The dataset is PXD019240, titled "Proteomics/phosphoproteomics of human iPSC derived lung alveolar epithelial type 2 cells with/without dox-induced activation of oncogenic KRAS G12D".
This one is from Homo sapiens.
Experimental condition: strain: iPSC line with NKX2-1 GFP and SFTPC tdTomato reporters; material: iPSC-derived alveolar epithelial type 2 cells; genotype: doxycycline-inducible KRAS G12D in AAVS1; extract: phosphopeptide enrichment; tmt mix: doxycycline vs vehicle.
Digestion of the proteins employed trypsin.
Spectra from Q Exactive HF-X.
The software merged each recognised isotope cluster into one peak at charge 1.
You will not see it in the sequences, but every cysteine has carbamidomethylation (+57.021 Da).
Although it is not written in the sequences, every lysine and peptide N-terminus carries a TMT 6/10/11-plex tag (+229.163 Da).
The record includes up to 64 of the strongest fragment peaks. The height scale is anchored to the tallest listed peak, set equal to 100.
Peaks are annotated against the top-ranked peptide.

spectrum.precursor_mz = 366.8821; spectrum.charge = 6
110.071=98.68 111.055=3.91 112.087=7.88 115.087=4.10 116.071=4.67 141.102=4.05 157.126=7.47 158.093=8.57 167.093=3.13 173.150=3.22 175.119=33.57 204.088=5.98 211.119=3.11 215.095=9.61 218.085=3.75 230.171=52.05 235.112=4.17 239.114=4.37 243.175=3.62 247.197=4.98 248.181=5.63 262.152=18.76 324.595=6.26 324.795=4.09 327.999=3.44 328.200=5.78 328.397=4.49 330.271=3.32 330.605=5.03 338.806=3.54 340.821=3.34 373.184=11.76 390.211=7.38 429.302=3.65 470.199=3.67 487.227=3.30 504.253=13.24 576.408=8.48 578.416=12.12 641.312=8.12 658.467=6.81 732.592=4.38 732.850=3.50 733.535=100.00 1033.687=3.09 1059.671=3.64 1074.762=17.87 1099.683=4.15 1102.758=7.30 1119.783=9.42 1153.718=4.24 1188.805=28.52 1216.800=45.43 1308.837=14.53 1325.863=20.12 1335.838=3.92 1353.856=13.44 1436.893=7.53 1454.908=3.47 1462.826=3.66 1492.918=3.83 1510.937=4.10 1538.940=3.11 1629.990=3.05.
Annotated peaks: 175.119 y1, 262.152 y2, 390.211 y3, 504.253 y4, 641.312 y5, 658.467 b2, 1102.758 b4, 1216.800 b5, 1353.856 b6, 1454.908 b7, 158.093 y1-NH3, 373.184 y3-NH3, 487.227 y4-NH3, 1335.838 b6-H2O, 1436.893 b7-H2O, 1538.940 b8-NH3, 1074.762 a4, 1188.805 a5, 1325.863 a6, 211.119 int HT-CO, 239.114 int HT, 110.071 H immonium, 112.087 R-NH3 immonium, 230.171 tag ion
Proposed sequence: AKSKNHTTHNQSR (prob. 99%)
Molecular formula: C84[13C]12H161N28[15N]3O27
Theoretical neutral mass: 2195.2492 Da
Error: -0.1 ppm
Explained intensity: 59%
Backbone bonds with an ion: 10 of 12
Source protein: Large ribosomal subunit protein eL29 (RPL29, P47914)
Position in protein: 2-14